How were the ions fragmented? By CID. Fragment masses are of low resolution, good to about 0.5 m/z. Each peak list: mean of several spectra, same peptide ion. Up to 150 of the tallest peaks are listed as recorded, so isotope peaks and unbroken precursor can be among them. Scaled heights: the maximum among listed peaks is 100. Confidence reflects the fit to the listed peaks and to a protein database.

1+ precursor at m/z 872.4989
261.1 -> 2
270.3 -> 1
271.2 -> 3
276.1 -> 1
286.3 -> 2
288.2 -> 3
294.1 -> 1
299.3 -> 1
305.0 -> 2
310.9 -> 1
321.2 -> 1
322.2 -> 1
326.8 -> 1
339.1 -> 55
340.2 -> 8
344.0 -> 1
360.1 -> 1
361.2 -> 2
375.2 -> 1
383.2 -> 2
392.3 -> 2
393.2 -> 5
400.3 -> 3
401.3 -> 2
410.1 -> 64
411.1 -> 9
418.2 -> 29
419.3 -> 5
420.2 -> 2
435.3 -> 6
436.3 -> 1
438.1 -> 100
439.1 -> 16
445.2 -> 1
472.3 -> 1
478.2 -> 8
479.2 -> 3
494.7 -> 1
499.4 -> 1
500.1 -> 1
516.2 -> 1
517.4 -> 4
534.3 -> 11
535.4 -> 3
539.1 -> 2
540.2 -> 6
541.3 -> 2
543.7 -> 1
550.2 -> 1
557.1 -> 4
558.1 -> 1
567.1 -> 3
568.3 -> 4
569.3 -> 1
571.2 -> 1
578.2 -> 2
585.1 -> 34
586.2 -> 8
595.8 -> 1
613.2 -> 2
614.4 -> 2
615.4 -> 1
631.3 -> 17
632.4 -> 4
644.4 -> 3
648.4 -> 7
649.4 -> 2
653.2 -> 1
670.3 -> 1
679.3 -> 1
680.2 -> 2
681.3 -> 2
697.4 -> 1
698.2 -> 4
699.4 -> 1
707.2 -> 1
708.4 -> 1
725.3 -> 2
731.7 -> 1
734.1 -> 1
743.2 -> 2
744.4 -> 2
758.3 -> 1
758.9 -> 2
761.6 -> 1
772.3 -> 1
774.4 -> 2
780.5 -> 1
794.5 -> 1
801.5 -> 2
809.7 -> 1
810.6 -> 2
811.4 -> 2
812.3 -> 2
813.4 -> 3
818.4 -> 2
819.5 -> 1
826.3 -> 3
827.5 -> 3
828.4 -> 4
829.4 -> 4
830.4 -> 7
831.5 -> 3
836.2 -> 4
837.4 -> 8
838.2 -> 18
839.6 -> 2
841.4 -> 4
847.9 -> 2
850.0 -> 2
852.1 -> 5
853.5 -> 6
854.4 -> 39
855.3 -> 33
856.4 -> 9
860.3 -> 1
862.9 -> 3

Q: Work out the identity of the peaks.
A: 534.3 (y4); 339.1 (b3); 438.1 (b4); 585.1 (b5); 418.2 (y3-NH3); 631.3 (y5-NH3); 410.1 (a4); 854.4 (prec-H2O); 419.3 (y3-NH3 M+1); 439.1 (b4 M+1); 535.4 (y4 M+1); 586.2 (b5 M+1); 632.4 (y5-NH3 M+1)

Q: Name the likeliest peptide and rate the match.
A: Q[Gln->pyro-Glu]INVFLR, probability 99%